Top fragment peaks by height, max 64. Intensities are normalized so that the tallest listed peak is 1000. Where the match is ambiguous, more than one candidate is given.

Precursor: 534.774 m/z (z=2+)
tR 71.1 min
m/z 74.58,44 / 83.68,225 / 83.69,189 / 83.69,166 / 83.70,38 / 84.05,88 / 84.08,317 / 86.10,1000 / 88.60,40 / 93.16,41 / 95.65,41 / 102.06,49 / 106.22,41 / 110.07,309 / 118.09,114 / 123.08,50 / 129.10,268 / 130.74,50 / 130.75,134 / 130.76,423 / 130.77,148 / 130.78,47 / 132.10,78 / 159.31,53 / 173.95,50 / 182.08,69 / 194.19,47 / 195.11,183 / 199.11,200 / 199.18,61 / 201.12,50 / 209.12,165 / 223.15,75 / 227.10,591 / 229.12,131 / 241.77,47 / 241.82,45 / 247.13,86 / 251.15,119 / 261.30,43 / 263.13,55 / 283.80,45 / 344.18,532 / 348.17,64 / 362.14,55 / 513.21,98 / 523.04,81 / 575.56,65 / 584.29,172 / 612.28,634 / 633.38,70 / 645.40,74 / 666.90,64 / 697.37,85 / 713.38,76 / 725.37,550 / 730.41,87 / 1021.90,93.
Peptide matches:
1) HLDM[Oxidation]VLPEV, 99%
PTMs: oxidation on M4
Calculated mass: 1067.5321 Da
Matched intensity: 56%
Backbone bonds with an ion: 6 of 8
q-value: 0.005
Species: Homo sapiens
Neutral mass: 1067.533 Da
Order not fixed by the main ion series: H1-L2, D3-M4
Assignments: imm(E-H2O) at 84.05, imm(L/I) at 86.10, imm(E) at 102.06, imm(H) at 110.07, y1 at 118.09, internal PE-CO at 199.11, a2 at 223.15, internal PE at 227.10, y2-H2O at 229.12, y2 at 247.13, b2 at 251.15, y3 at 344.18, b3-H2O at 348.17, internal DM[Oxidation]V at 362.14, b4 at 513.21, a5 at 584.29, b5 at 612.28, a6 at 697.37, b6 at 725.37

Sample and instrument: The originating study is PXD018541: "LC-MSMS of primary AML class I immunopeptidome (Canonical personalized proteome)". The sample under study is from Homo sapiens. Measurement was carried out with no protease digestion. Acquisition was done on Q Exactive HF.